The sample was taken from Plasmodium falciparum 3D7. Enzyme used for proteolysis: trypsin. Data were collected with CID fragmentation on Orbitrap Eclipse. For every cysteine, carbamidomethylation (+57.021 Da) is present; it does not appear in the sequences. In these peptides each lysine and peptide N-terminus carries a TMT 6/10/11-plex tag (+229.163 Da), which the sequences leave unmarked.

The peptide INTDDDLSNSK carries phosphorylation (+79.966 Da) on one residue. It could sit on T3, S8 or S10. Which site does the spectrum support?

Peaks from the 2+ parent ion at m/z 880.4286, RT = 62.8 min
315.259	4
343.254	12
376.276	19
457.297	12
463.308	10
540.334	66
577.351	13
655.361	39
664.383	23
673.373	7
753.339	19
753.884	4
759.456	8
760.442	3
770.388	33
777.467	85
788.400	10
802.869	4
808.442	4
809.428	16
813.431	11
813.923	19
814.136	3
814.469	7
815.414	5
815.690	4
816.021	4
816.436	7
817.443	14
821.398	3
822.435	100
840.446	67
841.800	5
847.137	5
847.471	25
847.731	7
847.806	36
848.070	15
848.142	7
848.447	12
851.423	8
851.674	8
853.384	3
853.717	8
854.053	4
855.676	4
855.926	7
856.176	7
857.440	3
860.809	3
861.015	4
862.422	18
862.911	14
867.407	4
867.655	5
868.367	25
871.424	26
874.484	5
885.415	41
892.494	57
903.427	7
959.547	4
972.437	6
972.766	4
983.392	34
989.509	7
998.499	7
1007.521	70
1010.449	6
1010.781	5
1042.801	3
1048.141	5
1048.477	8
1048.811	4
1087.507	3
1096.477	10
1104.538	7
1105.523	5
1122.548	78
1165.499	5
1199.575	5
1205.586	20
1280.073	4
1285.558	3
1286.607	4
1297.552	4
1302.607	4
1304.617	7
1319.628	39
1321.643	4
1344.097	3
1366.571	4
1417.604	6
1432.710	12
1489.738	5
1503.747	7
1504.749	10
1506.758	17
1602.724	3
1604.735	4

Site = T3; peptide = INT(ph)DDDLSNSK. What is seen for y5 at 777.467, y7 at 1007.521 and y8 at 1122.548 fits T3 and does not fit S8. When tested against y5 at 777.467, y7 at 1007.521 and y8 at 1122.548, the placement at T3 holds and the placement at S10 does not.

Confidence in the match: 99%
Interpreted peaks:
- 315.259: a1
- 343.254: b1
- 376.276: y1
- 457.297: b2
- 463.308: y2
- 540.334: b3-H3PO4
- 577.351: y3
- 655.361: b4-H3PO4
- 664.383: y4
- 753.339: b4
- 759.456: y5-H2O
- 760.442: y5-NH3
- 770.388: b5-H3PO4
- 777.467: y5
- 868.367: b5
- 871.424: precursor-H2O^2
- 874.484: y6-H2O
- 885.415: b6-H3PO4
- 892.494: y6
- 983.392: b6
- 989.509: y7-H2O
- 998.499: b7-H3PO4
- 1007.521: y7
- 1096.477: b7
- 1104.538: y8-H2O
- 1105.523: y8-NH3
- 1122.548: y8
- 1165.499: b8-H2O
- 1199.575: b9-H3PO4
- 1205.586: y9-H3PO4
- 1285.558: y9-H2O
- 1286.607: b10-H3PO4
- 1297.552: b9
- 1319.628: y10-H3PO4
- 1366.571: b10-H2O
- 1417.604: y10